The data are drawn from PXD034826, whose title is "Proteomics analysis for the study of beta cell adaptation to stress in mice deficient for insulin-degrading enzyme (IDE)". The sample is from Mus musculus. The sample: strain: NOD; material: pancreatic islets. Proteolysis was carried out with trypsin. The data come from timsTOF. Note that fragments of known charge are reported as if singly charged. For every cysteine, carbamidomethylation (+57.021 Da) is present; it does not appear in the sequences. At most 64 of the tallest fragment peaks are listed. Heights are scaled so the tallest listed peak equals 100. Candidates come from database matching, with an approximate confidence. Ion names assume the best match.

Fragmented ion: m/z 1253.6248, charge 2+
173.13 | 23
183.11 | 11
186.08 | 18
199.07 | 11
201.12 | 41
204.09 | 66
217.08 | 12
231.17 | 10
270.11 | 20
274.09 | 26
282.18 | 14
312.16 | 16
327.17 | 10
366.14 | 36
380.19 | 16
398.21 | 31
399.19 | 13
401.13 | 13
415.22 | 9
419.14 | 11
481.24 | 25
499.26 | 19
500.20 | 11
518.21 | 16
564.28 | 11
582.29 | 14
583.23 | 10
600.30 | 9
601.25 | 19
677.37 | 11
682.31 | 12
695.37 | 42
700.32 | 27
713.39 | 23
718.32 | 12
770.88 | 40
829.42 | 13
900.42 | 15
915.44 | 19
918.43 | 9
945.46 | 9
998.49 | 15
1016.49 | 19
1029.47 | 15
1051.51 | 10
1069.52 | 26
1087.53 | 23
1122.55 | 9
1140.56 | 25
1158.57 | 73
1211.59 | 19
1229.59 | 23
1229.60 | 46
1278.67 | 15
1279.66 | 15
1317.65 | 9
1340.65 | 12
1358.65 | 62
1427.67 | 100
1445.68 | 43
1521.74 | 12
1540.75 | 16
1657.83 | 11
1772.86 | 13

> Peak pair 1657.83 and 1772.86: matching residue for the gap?
Spacing 115.03 -> aspartate (D), residue mass 115.03.

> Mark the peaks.
231.17: y(2) +VI, 327.17: b(4), 398.21: b(5) +A, 499.26: b(6) +T, 600.30: b(7) +T, 713.39: b(8) +L, 915.44: b(10) +SD, 1016.49: b(11) +T, 1087.53: b(12) +A, 1158.57: b(13) +A, 1229.60: b(14) +A, 1358.65: b(15) +E, 1445.68: b(16) +S, 1657.83: b(18) +LV, 1772.86: b(19) +D, 380.19: b(5)-H2O, 481.24: b(6)-H2O, 582.29: b(7)-H2O, 695.37: b(8)-H2O, 998.49: b(11)-H2O, 1069.52: b(12)-H2O, 1140.56: b(13)-H2O, 1211.59: b(14)-H2O, 1340.65: b(15)-H2O, 1427.67: b(16)-H2O, 1540.75: b(17)-H2O, 173.13: internal LS-CO, 183.11: internal LS-H2O, 199.07: internal DT-H2O, 201.12: internal LS, 217.08: internal DT, 415.22: internal SLVD, 419.14: internal DSSE

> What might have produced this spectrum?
{"TGPAATTLSDTAAAESLVDSSEVTVI": "99%"}

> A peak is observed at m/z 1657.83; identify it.
You are looking at b(18) at m/z 1657.83, which corresponds to the first 18 residues (TGPAATTLSDTAAAESLV), charge 1+.

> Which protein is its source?
Protein disulfide-isomerase (P4hb, P09103), residues 135 to 160.